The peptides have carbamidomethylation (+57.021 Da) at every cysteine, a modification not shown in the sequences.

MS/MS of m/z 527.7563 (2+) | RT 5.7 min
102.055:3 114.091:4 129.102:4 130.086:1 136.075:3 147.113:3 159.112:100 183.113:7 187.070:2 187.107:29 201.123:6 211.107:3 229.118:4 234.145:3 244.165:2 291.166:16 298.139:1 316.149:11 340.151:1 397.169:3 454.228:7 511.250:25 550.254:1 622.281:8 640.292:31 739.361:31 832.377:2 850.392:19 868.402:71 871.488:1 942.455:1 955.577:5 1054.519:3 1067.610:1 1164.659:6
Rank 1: SVEVEGYGSK (99%)
PTMs: none
Error: +0.2 ppm
Bond coverage: 8 of 9
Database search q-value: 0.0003
Observed mass: 1053.498 Da
Residues the ladder does not order: S1-V2
Fragment ions:
| m/z | ion |
|---|---|
| 147.113 | y1 |
| 234.145 | y2 |
| 291.166 | y3 |
| 454.228 | y4 |
| 511.250 | y5 |
| 640.292 | y6 |
| 739.361 | y7 |
| 868.402 | y8 |
| 187.107 | b2 |
| 316.149 | b3 |
| 129.102 | y1-H2O |
| 130.086 | y1-NH3 |
| 622.281 | y6-H2O |
| 850.392 | y8-H2O |
| 298.139 | b3-H2O |
| 159.112 | a2 |
| 187.070 | int. EG |
| 201.123 | int. VE-CO |
| 211.107 | int. VE-H2O |
| 229.118 | int. VE |
| 102.055 | E immonium |
| 136.075 | Y immonium |

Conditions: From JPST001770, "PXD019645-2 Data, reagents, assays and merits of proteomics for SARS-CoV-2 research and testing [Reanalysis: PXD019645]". Cell line proteomes, deep-scale with peptide fractionation; LC-MS/MS on an Orbitrap Fusion Lumos; reanalysed with MaxQuant. Proteins were subjected to digestion with trypsin. The instrument in this experiment was Orbitrap Fusion Lumos.